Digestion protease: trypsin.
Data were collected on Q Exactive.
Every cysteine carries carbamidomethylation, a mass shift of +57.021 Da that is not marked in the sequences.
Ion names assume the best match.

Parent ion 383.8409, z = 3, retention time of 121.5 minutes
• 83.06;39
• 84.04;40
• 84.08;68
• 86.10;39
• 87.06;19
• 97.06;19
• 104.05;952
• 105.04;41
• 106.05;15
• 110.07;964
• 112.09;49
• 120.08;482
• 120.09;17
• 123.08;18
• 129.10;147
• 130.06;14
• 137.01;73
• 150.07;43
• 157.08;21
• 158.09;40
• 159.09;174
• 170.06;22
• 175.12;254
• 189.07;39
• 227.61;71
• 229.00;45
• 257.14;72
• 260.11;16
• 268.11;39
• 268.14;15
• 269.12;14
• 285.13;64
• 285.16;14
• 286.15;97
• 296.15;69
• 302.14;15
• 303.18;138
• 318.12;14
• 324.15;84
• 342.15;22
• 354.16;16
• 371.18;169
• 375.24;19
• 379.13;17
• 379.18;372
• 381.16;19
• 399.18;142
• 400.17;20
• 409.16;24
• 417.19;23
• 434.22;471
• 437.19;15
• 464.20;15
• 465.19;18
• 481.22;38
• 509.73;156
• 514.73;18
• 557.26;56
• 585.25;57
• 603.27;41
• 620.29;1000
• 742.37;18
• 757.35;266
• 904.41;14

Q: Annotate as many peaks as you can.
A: 175.12 y(1) | 303.18 y(2) | 434.22 y(3) | 620.29 y(4) | 757.35 y(5) | 379.18 y(5)++ | 904.41 y(6) | 481.22 y(7)++ | 509.73 y(8)++ | 189.07 b(2) | 158.09 y(1)-NH3 | 286.15 y(2)-NH3 | 417.19 y(3)-NH3 | 603.27 y(4)-NH3 | 302.14 y(4)-NH3++ | 257.14 FH-CO internal | 260.11 MQ internal | 285.13 FH internal | 296.15 HW-CO internal | 318.12 WM internal | 324.15 HW internal | 342.15 GFH internal | 84.04 imm. Q-NH3 | 104.05 imm. M | 110.07 imm. H | 112.09 imm. R-NH3 | 120.08 imm. F | 159.09 imm. W

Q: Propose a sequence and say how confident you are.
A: MGGFHWMQR
Reliability: 99%

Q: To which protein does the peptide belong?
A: Transcription elongation factor A like 5 (TCEAL5, F6XD25, Macaca mulatta), residues 165 to 173; it is shared, with other genes numbering 5.